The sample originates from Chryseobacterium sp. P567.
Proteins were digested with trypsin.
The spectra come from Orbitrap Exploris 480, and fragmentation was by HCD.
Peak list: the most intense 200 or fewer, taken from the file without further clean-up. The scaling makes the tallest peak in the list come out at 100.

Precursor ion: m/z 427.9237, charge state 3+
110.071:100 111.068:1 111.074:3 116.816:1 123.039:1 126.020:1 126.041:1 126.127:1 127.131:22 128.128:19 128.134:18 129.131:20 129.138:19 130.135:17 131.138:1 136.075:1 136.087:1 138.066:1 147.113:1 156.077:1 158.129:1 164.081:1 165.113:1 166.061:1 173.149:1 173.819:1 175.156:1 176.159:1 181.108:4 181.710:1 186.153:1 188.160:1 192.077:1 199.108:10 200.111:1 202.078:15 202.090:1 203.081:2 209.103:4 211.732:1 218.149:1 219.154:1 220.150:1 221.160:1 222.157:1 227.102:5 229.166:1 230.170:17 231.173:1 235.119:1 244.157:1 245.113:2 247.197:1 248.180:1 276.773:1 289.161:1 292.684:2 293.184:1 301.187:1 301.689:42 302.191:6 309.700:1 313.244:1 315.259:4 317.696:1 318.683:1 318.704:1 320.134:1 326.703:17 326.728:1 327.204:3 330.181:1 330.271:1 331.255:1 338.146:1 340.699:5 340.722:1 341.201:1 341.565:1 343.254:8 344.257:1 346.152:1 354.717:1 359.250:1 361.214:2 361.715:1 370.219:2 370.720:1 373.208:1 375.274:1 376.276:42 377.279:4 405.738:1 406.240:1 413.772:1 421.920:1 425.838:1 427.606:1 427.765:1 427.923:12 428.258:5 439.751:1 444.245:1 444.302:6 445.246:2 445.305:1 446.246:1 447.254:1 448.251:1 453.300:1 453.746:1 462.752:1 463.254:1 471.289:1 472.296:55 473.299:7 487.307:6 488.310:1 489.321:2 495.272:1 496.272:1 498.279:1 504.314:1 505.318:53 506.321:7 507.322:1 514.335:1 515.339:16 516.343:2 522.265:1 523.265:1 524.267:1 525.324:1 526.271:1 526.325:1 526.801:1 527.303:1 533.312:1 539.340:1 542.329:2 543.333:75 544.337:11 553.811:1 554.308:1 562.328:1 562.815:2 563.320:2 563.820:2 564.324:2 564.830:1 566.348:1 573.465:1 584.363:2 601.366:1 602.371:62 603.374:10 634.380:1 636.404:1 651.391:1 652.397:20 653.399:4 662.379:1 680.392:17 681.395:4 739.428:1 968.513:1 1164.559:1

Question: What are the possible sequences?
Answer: (tmt)-LEAHPEK(tmt)
Probability: 99%

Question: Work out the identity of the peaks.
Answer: 110.071 [imm. H] | 111.074 [imm. H 13C] | 126.127 [reporter ion] | 127.131 [reporter ion] | 128.128 [reporter ion] | 128.134 [reporter ion] | 129.131 [reporter ion] | 129.138 [reporter ion] | 130.135 [reporter ion] | 131.138 [reporter ion] | 181.108 [int AH-CO] | 199.108 [int PE-CO] | 200.111 [int PE-CO 13C] | 209.103 [int AH] | 227.102 [int PE] | 230.170 [whole tag] | 231.173 [whole tag 13C] | 235.119 [int HP] | 244.157 [y2-H2O++] | 292.684 [y3-H2O++] | 293.184 [y3-H2O++ 13C] | 301.689 [y3++] | 302.191 [y3++ 13C] | 315.259 [a1] | 320.134 [int EAH-H2O] | 338.146 [int EAH] | 340.699 [b4++] | 341.201 [b4++ 13C] | 343.254 [b1] | 344.257 [b1 13C] | 359.250 [y1-NH3] | 361.214 [y4-H2O++] | 361.715 [y4-H2O++ 13C] | 370.219 [y4++] | 370.720 [y4++ 13C] | 376.276 [y1] | 377.279 [y1 13C] | 405.738 [y5++] | 406.240 [y5++ 13C] | 421.920 [parent-H2O+++] | 427.923 [parent+++] | 428.258 [parent+++ 13C] | 444.302 [a2] | 445.305 [a2 13C] | 453.746 [b6++] | 472.296 [b2] | 473.299 [b2 13C] | 487.307 [y2-H2O] | 488.310 [y2-H2O 13C] | 505.318 [y2] | 506.321 [y2 13C] | 507.322 [y2 13C2] | 515.339 [a3] | 516.343 [a3 13C] | 525.324 [b3-H2O] | 526.325 [b3-H2O 13C] | 543.333 [b3] | 544.337 [b3 13C] | 584.363 [y3-H2O] | 602.371 [y3] | 603.374 [y3 13C] | 652.397 [a4] | 653.399 [a4 13C] | 662.379 [b4-H2O] | 680.392 [b4] | 681.395 [b4 13C] | 739.428 [y4]

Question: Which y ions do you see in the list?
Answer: y1, y2, y3, y4 and y5.

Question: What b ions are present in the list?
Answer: b1, b2, b3, b4 and b6.